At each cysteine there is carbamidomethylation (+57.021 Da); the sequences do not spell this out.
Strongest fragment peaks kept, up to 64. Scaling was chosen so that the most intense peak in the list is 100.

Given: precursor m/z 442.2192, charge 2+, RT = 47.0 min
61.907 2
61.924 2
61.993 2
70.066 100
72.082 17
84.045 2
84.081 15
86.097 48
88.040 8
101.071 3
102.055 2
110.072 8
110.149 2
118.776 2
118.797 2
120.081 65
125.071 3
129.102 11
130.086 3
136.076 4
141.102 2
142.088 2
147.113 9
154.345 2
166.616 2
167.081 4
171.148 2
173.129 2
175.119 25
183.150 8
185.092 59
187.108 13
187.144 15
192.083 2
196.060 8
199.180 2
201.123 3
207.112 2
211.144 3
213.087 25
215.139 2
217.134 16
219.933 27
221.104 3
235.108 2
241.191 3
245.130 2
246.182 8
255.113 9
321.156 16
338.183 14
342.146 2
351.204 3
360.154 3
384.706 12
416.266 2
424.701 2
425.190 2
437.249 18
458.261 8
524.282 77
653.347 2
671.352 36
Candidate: DPFSVYR, 99%
Modifications: none | Formula: C41H58N10O12 | Bond coverage: 6 of 6 | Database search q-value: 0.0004 | Protein match: Succinate dehydrogenase [ubiquinone] iron-sulfur subunit, mitochondrial (SdhB, P21914) | Order not shown by the fragments: none
Fragment matches:
imm(P) 70.066
imm(V) 72.082
a1 88.040
imm(F) 120.081
imm(Y) 136.076
y1 175.119
a2 185.092
int SV 187.108
int FS-CO 207.112
b2 213.087
int PF-CO 217.134
int FS 235.108
int PF 245.130
y2-NH3 321.156
y2 338.183
b3-H2O 342.146
b3 360.154
y6++ 384.706
y3 437.249
y4 524.282
y5-H2O 653.347
y5 671.352

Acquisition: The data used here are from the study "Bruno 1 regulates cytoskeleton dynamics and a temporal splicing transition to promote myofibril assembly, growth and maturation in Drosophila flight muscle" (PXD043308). The analysed material came from Drosophila melanogaster. Experimental condition: material: flight muscle. Digestion protease: trypsin. The mass spectrometer used was Q Exactive HF, with HCD as the fragmentation method.